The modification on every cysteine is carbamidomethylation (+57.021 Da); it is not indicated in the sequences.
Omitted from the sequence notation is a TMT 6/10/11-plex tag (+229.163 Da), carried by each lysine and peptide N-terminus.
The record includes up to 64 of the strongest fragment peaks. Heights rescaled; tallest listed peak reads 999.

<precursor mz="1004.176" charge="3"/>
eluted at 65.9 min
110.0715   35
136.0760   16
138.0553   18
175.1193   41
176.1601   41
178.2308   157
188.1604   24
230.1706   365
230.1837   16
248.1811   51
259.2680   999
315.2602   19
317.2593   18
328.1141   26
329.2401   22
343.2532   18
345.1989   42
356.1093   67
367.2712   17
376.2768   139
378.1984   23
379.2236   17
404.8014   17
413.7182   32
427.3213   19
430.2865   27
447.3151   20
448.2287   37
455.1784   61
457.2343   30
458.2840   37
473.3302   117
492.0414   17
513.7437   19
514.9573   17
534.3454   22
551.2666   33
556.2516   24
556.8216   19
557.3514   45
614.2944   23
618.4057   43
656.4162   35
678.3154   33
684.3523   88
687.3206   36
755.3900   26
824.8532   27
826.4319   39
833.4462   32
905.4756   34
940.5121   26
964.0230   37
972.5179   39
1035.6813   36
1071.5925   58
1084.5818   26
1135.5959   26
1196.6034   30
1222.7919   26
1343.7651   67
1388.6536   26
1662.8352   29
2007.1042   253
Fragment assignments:
ion	m/z
y1	376.28
y8	1135.60
b4	684.35
b5	755.39
b5^2	378.20
b6	826.43
b6^2	413.72
b7^2	457.23
b9^2	551.27
b12^2	687.32
y8-64	1071.59
b7-18^2	448.23
b8-18^2	513.74
b11-18^2	614.29
b12-18^2	678.32
imm(H)	110.07
intact tag	230.17
Suggested sequence: TSEHAASMGGSQIFLEPGEEM[Oxidation]TVK - probable, 90%
Molecular formula: C123[13C]8H210N30[15N]2O44S2 | Observed mass: 3009.506 Da

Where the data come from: Derived from Bacillus subtilis PY79. Experimental condition: strain: PY79; material: mature spores; extract: high pH reversed-phase peptide fraction; fraction: 3. Proteins were cut into peptides with trypsin. For these measurements the instrument was Orbitrap Fusion.